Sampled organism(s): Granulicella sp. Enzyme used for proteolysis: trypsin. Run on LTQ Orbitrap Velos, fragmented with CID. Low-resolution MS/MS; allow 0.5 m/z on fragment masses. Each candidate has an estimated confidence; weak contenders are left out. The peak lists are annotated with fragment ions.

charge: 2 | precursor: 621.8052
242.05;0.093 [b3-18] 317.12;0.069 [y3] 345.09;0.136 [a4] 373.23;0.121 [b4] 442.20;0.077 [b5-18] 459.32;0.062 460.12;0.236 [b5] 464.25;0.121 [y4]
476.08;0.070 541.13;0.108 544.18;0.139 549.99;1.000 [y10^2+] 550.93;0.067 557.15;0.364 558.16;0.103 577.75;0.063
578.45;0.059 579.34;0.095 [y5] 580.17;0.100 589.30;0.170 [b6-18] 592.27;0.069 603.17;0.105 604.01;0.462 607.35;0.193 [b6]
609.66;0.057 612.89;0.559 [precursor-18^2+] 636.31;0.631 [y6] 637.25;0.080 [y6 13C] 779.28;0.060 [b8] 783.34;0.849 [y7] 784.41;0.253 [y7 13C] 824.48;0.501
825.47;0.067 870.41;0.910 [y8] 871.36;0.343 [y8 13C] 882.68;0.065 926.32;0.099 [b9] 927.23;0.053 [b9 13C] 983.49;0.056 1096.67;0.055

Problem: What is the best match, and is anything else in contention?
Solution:
* GSDLSFGDFGLK (confidence 0.99)

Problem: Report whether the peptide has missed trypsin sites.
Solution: Count: 0.

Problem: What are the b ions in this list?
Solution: b4, b5, b6, b8 and b9.

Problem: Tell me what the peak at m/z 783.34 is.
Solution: m/z 783.34 = y7; the last 7 residues (FGDFGLK), charge 1+.